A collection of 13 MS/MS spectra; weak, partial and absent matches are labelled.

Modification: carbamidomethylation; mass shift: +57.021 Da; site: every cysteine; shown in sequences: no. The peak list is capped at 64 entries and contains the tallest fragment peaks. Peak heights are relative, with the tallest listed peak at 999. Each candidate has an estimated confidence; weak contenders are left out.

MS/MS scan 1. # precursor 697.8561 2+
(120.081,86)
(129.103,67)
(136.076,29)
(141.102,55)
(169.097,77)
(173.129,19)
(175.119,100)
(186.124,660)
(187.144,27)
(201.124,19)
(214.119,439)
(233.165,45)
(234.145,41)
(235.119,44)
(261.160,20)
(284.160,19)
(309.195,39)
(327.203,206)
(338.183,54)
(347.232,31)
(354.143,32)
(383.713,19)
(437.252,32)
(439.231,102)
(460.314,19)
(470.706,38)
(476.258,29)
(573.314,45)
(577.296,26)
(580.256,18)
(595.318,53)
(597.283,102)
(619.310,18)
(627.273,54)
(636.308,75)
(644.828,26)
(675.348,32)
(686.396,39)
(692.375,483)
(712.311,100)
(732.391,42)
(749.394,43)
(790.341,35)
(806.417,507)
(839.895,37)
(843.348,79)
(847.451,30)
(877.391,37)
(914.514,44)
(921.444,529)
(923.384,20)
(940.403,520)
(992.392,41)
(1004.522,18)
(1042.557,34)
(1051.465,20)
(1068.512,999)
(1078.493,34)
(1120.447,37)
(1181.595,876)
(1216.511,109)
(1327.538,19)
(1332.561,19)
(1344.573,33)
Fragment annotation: {"immonium F": 120.081, "immonium Y": 136.076, "int. TV-CO": 173.129, "y1": 175.119, "a2": 186.124, "int. TV": 201.124, "b2": 214.119, "int. LF-CO": 233.165, "int. LF": 261.160, "b3-H2O": 309.195, "b3": 327.203, "y2": 338.183, "y3": 437.252, "y5": 595.318, "y6-NH3": 675.348, "y6": 692.375, "y7": 806.417, "y8": 921.444, "y9": 1068.512, "y10": 1181.595}
Proposed peptide: NVLFDNPGTVYR
How sure: 99%
Formula: C63H95N17O19; Mass error: -1.0 ppm; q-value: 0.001; Organism: Trichoplusia ni; Stretches of unproven order: N1-V2, G8-T9

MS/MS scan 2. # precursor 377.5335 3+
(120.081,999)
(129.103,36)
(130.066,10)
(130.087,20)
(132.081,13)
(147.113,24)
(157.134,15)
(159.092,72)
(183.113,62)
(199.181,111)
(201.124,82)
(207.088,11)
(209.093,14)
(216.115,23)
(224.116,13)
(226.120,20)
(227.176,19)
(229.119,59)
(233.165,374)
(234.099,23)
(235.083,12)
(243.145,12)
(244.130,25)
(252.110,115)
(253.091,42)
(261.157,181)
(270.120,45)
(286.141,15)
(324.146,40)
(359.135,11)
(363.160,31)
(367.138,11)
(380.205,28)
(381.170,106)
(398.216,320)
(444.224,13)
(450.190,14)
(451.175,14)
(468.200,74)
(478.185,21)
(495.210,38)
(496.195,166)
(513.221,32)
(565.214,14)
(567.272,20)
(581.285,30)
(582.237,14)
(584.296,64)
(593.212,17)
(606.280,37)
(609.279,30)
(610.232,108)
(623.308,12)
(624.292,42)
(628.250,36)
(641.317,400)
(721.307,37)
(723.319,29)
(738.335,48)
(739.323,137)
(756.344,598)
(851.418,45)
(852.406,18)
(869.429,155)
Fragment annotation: {"immonium F": 120.081, "y1-H2O": 129.103, "y1-NH3": 130.087, "y1": 147.113, "immonium W": 159.092, "int. IL-CO": 199.181, "int. LD-CO": 201.124, "int. HN-CO": 224.116, "int. IL": 227.176, "int. LD": 229.119, "a2": 233.165, "y2-H2O": 243.145, "y2-NH3": 244.130, "int. HN": 252.110, "b2": 261.157, "int. LDG": 286.141, "int. WH": 324.146, "int. DGW": 359.135, "y3-H2O": 380.205, "int. GWH": 381.170, "y3": 398.216, "int. GWHN": 495.210, "int. DGWH": 496.195, "y4-NH3": 567.272, "y4": 584.296, "y5-NH3": 624.292, "y5": 641.317, "y6-H2O": 738.335, "y6-NH3": 739.323, "y6": 756.344, "b7-H2O": 851.418, "y7-NH3": 852.406, "b7": 869.429}
Proposed peptide: FILDGWHNK with an M+1 precursor
How sure: 99%
Formula: C54H76N14O13; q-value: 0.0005; Organism: Trichoplusia ni; Stretches of unproven order: F1-I2

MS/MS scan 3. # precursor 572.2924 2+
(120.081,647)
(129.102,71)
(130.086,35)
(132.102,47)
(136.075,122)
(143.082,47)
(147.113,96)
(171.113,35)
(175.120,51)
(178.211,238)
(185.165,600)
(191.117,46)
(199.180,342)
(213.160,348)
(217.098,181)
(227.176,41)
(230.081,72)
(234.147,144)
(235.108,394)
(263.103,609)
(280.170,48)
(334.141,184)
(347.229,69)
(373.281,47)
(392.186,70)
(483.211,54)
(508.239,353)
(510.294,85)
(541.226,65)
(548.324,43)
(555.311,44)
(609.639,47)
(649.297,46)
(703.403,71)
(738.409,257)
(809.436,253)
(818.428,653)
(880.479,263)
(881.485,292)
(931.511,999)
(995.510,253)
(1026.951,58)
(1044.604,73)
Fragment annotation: {"immonium F": 120.081, "y1-H2O": 129.102, "y1-NH3": 130.086, "immonium Y": 136.075, "int. AA": 143.082, "y1": 147.113, "y2": 234.147, "a2": 235.108, "b2": 263.103, "b3": 334.141, "y3": 347.229, "y4": 510.294, "y6": 738.409, "y7": 809.436, "y8": 880.479, "y8 isotope": 881.485, "y9": 995.510}
Proposed peptide: FDAALDYLSK with an M+1 precursor
How sure: 99%
Formula: C53H79N11O17; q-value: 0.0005; Stretches of unproven order: L5-D6

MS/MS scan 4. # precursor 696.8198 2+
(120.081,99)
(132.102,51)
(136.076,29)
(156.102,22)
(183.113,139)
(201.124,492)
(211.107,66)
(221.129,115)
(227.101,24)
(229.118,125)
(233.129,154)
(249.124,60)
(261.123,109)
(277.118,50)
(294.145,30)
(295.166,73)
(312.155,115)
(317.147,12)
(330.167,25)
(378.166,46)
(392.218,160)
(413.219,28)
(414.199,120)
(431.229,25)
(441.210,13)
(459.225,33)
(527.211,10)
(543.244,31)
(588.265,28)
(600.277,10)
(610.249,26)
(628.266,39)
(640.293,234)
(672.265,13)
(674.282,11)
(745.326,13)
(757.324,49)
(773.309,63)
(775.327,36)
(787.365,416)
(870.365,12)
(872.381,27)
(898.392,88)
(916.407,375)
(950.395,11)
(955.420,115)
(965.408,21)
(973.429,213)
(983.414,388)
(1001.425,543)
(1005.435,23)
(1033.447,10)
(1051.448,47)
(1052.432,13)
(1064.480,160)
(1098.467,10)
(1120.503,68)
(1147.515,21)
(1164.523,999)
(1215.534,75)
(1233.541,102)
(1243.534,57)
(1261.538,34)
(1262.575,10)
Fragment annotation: {"immonium F": 120.081, "y1": 132.102, "immonium Y": 136.076, "a2": 201.124, "b2-H2O": 211.107, "int. TF-CO": 221.129, "int. PE": 227.101, "b2": 229.118, "int. PY-CO": 233.129, "int. TF": 249.124, "int. PY": 261.123, "y2": 295.166, "b3-H2O": 312.155, "b3": 330.167, "y3": 392.218, "b4-H2O": 459.225, "b5-H2O": 610.249, "b5": 628.266, "b6-H2O": 757.324, "b6": 775.327, "b7": 872.381, "y7-H2O": 898.392, "y7": 916.407, "a8": 973.429, "b8-H2O": 983.414, "b8": 1001.425, "b9": 1098.467, "y9": 1164.523, "a10": 1233.541, "b10-H2O": 1243.534, "b10": 1261.538}
Proposed peptide: EVTFEFPEPYL, carrying a sodium ion in place of a proton (+21.982 Da) at an undetermined site
How sure: 90%
Organism: Spodoptera frugiperda

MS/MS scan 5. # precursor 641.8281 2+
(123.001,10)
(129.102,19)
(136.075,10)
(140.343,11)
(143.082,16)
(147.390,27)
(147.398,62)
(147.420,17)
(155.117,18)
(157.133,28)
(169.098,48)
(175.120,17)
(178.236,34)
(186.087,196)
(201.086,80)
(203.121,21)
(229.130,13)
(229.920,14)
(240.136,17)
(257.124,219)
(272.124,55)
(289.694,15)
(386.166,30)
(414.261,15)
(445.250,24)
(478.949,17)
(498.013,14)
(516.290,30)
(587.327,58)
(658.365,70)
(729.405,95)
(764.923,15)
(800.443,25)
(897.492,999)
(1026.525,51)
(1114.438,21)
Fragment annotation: {"int. AA": 143.082, "int. PA": 169.098, "y1": 175.120, "b2": 186.087, "int. AE": 201.086, "a3": 229.130, "int. PAA": 240.136, "b3": 257.124, "int. AAE": 272.124, "b4": 386.166, "y4": 445.250, "y5": 516.290, "y6": 587.327, "y7": 658.365, "y8": 729.405, "y9": 800.443, "y10": 897.492, "y11": 1026.525}
Proposed peptide: (+43.01)-AAAEPAAAAAAAQR
How sure: 85%
Formula: C52H87N19O19; Mass error: -0.7 ppm; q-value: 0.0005; Organism: Trichoplusia ni; Stretches of unproven order: A1-A2, A11-Q13

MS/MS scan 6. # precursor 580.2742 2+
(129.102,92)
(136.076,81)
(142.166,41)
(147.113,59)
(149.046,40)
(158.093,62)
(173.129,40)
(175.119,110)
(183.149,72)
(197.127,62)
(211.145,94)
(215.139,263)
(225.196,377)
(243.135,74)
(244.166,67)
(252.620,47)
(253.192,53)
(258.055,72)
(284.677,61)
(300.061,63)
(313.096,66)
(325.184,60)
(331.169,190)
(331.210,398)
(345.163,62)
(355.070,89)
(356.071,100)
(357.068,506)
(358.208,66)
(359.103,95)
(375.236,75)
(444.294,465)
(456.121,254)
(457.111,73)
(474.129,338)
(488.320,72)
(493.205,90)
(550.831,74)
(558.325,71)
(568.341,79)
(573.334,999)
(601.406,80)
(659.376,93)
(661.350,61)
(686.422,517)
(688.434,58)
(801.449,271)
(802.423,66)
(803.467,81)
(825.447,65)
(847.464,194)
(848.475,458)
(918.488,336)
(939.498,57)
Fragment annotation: {"y1-NH3": 158.093, "y1": 175.119, "int. IE-CO": 215.139, "int. IE": 243.135, "b2": 258.055, "y3": 331.210, "b3": 359.103, "y4": 444.294, "b4-H2O": 456.121, "b4": 474.129, "y5": 573.334, "y6": 686.422, "y7": 801.449}
Proposed peptide: CN(-17.03)TDIELGVR
How sure: 75%

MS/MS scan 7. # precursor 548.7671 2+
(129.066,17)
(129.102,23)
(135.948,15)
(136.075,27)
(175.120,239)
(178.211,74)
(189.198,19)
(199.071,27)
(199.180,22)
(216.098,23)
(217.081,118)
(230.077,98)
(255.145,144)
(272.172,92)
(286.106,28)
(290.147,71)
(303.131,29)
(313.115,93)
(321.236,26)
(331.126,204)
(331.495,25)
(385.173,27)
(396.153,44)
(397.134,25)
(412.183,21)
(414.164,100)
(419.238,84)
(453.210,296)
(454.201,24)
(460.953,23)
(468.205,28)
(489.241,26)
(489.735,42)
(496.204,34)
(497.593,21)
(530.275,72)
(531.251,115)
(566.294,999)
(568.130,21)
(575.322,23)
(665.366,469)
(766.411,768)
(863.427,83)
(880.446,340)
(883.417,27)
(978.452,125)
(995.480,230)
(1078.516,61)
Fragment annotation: {"immonium Y": 136.075, "y1": 175.120, "b2-H2O": 199.071, "int. NT": 216.098, "b2": 217.081, "int. N(+0.98)N": 230.077, "y2": 290.147, "a3": 303.131, "b3-H2O": 313.115, "b3": 331.126, "b4-H2O": 414.164, "y3": 453.210, "y8-H2O++": 489.241, "y8-NH3++": 489.735, "y4": 566.294, "y5": 665.366, "y6": 766.411, "y7-NH3": 863.427, "y7": 880.446, "y8-NH3": 978.452, "y8": 995.480}
Proposed peptide: TN(+0.98)NTVLYDR
How sure: 98%
Formula: C46H73N13O18; Mass error: -0.0 ppm; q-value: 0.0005; Organism: Trichoplusia ni; Stretches of unproven order: none

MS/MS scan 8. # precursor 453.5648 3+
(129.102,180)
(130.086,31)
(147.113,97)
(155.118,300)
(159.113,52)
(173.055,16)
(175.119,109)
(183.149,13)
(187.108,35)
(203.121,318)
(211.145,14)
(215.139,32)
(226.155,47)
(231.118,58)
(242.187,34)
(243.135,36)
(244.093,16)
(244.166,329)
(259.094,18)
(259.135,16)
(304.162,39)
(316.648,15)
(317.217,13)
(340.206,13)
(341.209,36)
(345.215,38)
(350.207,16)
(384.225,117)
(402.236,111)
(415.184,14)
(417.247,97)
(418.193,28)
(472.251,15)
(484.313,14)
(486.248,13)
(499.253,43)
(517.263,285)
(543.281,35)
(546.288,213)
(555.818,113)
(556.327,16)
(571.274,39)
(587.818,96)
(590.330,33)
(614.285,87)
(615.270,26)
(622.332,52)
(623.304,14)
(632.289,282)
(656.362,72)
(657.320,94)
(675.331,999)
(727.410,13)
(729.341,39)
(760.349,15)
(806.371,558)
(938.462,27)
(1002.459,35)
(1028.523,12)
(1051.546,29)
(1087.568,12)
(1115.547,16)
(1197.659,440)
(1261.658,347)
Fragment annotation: {"y1-H2O": 129.102, "y1-NH3": 130.086, "y1": 147.113, "y2-H2O": 226.155, "b2": 242.187, "int. DGA": 244.093, "y2": 244.166, "y5++": 259.135, "y6++": 316.648, "y3": 345.215, "y4-H2O": 384.225, "y4": 402.236, "int. LEDG": 415.184, "b4": 484.313, "y5-H2O": 499.253, "y5": 517.263, "y6-H2O": 614.285, "y12++": 623.304, "y6": 632.289, "b6": 656.362, "y8": 760.349}
Proposed peptide: IKLEDGADN(+0.98)GTPK
How sure: 99%
Formula: C57H95N15O23; Mass error: +0.0 ppm; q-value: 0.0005; Organism: Trichoplusia ni; Stretches of unproven order: L3-E4

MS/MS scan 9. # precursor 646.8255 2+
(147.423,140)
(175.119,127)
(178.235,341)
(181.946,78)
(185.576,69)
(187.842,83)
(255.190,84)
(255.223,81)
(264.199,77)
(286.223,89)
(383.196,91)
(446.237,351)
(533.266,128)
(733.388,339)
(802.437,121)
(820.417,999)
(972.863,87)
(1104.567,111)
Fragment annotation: {"y1": 175.119, "y4": 446.237, "y5": 533.266, "y7": 733.388, "y8": 820.417, "y12": 1104.567}
Proposed peptide: STGGGISSLSPSSR
How sure: 90%
Formula: C51H89N17O22; Mass error: -0.3 ppm; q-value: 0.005; Stretches of unproven order: S1-T2, G3-I6, S8-L9, P11-S13

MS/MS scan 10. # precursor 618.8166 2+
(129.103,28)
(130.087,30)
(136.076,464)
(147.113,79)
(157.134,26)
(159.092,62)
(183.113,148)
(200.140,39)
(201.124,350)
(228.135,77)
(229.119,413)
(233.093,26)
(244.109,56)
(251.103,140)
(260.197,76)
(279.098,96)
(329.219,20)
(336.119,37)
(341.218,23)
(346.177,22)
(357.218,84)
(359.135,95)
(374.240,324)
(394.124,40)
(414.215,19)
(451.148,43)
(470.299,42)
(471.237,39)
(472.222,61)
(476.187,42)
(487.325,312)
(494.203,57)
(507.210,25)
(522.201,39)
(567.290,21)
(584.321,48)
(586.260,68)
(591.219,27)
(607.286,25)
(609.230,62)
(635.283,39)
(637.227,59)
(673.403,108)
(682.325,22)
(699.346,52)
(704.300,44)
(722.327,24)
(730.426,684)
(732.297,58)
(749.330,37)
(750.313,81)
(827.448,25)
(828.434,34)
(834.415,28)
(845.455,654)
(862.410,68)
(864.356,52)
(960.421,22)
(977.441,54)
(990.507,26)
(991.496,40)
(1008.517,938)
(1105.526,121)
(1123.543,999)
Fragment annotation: {"y1-H2O": 129.103, "y1-NH3": 130.087, "immonium Y": 136.076, "y1": 147.113, "immonium W": 159.092, "int. LN-CO": 200.140, "a2": 201.124, "int. LN": 228.135, "b2": 229.119, "int. GW": 244.109, "int. DY-CO": 251.103, "y2": 260.197, "int. DY": 279.098, "int. YDG": 336.119, "int. LNI": 341.218, "y3-NH3": 357.218, "int. DGW": 359.135, "y3": 374.240, "int. DYD": 394.124, "int. WLN": 414.215, "int. DYDG": 451.148, "y4-NH3": 470.299, "int. GWLN": 471.237, "int. DGWL": 472.222, "y4": 487.325, "b4": 507.210, "int. YDGW": 522.201, "y5": 673.403, "y6": 730.426, "b6-H2O": 732.297, "b6": 750.313, "y7-H2O": 827.448, "y7-NH3": 828.434, "y7": 845.455, "b8-NH3": 960.421, "b8": 977.441, "y8-H2O": 990.507, "y8-NH3": 991.496, "y8": 1008.517, "y9-H2O": 1105.526, "y9": 1123.543}
Proposed peptide: IDYDGWLNIK
How sure: 99%
Formula: C58H85N13O17; Mass error: +0.0 ppm; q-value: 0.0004; Stretches of unproven order: none

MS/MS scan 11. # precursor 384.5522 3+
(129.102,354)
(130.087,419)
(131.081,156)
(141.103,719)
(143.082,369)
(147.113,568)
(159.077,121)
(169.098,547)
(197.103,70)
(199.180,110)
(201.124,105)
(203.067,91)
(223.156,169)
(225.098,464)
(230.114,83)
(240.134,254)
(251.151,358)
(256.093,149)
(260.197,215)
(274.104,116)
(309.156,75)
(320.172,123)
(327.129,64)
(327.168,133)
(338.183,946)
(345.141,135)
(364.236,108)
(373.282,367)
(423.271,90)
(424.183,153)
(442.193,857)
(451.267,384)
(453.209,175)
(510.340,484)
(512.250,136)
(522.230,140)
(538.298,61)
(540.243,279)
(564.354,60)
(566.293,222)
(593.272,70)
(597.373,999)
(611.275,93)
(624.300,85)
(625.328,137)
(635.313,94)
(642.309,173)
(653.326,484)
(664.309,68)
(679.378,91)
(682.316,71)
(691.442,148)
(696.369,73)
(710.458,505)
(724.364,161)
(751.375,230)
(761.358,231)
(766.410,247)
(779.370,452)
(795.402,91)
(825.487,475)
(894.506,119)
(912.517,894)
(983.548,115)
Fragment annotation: {"y1-H2O": 129.102, "y1-NH3": 130.087, "int. AS-CO": 131.081, "a2": 141.103, "int. AA": 143.082, "y1": 147.113, "int. AS": 159.077, "b2": 169.098, "int. SH-CO": 197.103, "int. IS": 201.124, "int. SD": 203.067, "int. HL-CO": 223.156, "int. SH": 225.098, "int. AAS": 230.114, "b3": 240.134, "int. HL": 251.151, "int. ASD-H2O": 256.093, "y2": 260.197, "int. ASD": 274.104, "b4-H2O": 309.156, "int. ISH-H2O": 320.172, "b4": 327.168, "int. ISH": 338.183, "int. AASD": 345.141, "int. HLI": 364.236, "y3": 373.282, "b5-H2O": 424.183, "b5": 442.193, "int. ISHL": 451.267, "int. DISH": 453.209, "y4": 510.340, "y5": 597.373, "b7-H2O": 624.300, "b7": 642.309, "y6": 710.458, "a8": 751.375, "b8-H2O": 761.358, "b8": 779.370, "y7": 825.487, "y8-H2O": 894.506, "y8": 912.517, "y9": 983.548}
Proposed peptide: PAASDISHLIK
How sure: 90%
Formula: C51H86N14O16; Mass error: +0.1 ppm; Stretches of unproven order: P1-A2

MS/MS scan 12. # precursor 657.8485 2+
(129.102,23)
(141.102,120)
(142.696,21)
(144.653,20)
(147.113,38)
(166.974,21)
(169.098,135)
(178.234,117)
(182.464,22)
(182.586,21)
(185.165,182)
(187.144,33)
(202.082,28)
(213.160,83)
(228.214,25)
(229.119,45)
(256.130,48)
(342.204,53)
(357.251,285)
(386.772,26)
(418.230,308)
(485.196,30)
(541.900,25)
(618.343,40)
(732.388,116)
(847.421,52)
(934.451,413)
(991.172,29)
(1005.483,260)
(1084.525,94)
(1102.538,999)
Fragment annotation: {"y1-H2O": 129.102, "int. PA-CO": 141.102, "y1": 147.113, "int. PA": 169.098, "a2": 185.165, "int. NS": 202.082, "b2": 213.160, "int. PAS": 256.130, "y4": 418.230, "y6": 618.343, "y7": 732.388, "y8": 847.421, "y9": 934.451, "y10": 1005.483, "y11-H2O": 1084.525, "y11": 1102.538}
Proposed peptide: VLPASN(+0.98)NSLPSSK
How sure: 90%
Other candidates: VLPASNN(+0.98)SLPSSK (confidence 5%)
The peaks do not settle the modification site.
Formula: C56H95N15O21; Mass error: -0.2 ppm; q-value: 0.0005; Organism: Trichoplusia ni; Stretches of unproven order: V1-L2, S8-L9, P10-S12

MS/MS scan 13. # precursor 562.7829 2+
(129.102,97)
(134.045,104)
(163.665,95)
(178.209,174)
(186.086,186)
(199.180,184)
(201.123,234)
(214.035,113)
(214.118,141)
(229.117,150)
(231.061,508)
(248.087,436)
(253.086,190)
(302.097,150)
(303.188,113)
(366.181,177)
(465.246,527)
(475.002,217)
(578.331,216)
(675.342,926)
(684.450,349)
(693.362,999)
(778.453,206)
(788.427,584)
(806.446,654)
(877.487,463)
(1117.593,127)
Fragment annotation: {"y1": 134.045, "int. AN": 186.086, "a2": 201.123, "b2": 229.117, "y2-NH3": 231.061, "y2": 248.087, "y3-NH3": 302.097, "int. HID": 366.181, "b4": 465.246, "b5": 578.331, "b6-H2O": 675.342, "b6": 693.362, "a7": 778.453, "b7-H2O": 788.427, "b7": 806.446, "b8": 877.487}
Proposed peptide: EVVHIDIAND
How sure: 99%
Formula: C48H77N13O18; Mass error: +0.3 ppm; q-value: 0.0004; Stretches of unproven order: E1-V2, V3-H4

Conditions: Organisms in this study: Spodoptera frugiperda and Trichoplusia ni. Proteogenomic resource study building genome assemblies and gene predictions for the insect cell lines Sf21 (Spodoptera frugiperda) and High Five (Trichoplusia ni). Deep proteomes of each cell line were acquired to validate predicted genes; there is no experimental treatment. The enzyme used for digestion was trypsin. Peaks come from MaxQuant's processed lists, in which most multiply charged fragments are given as 1+.